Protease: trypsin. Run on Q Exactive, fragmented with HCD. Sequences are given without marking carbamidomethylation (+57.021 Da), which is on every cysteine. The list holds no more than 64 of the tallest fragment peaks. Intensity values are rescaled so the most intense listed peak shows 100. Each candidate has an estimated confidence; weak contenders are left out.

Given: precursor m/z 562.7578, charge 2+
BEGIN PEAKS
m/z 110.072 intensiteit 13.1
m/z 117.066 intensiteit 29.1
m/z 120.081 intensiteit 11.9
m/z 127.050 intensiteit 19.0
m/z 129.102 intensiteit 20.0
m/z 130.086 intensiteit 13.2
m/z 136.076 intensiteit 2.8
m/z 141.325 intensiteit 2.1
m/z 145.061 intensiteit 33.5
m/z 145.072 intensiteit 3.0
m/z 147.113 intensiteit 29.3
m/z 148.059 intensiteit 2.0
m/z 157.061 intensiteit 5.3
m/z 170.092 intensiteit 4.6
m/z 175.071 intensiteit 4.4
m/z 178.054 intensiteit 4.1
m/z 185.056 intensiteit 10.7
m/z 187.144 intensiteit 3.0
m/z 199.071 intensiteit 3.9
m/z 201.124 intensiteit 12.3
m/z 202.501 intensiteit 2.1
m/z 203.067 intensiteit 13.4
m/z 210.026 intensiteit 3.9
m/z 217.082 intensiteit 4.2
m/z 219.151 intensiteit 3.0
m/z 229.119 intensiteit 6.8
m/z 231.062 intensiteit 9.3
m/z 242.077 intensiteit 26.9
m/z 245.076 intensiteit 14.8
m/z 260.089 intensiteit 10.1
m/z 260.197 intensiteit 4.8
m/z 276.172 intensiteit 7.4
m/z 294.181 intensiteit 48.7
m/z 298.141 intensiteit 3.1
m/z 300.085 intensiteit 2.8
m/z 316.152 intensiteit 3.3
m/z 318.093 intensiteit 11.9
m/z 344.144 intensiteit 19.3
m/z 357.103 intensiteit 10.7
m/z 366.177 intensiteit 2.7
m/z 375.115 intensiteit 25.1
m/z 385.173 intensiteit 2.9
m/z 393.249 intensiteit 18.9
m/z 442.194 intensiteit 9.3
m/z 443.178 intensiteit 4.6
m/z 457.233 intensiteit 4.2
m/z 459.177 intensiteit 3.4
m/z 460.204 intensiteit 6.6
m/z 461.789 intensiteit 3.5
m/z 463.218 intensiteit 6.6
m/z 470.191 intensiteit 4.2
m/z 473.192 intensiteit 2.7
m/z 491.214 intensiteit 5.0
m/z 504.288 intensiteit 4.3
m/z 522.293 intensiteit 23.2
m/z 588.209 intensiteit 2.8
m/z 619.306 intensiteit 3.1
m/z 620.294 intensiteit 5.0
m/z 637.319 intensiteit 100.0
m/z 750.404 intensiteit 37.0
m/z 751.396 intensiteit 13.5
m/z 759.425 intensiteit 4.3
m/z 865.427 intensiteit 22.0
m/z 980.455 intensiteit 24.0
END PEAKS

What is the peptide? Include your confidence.
GSDDIN[Deamidated]EVFK
How sure: 0.99

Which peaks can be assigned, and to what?
a2 (117.07) | immonium F (120.08) | b2-H2O (127.05) | y1-H2O (129.10) | y1-NH3 (130.09) | b2 (145.06) | y1 (147.11) | internal SD-CO (175.07) | internal SD-H2O (185.06) | internal DI-CO (201.12) | internal SD (203.07) | internal N[Deamidated]E-CO (217.08) | internal DI (229.12) | internal DD (231.06) | b3-H2O (242.08) | internal N[Deamidated]E (245.08) | b3 (260.09) | y2-H2O (276.17) | y2 (294.18) | internal SDD-H2O (300.09) | internal SDD (318.09) | internal DDI (344.14) | b4-H2O (357.10) | b4 (375.12) | y3 (393.25) | internal IN[Deamidated]EV (457.23) | b5-H2O (470.19) | internal N[Deamidated]EVF (491.21) | y4 (522.29) | y5-H2O (619.31) | y5-NH3 (620.29) | y5 (637.32) | y6 (750.40) | y7 (865.43) | y8 (980.46)

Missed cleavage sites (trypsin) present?
Zero missed sites.

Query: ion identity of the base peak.
The peak at m/z 637.319 is y5: the last 5 residues (NEVFK), charge 1+.

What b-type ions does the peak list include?
b2, b3 and b4.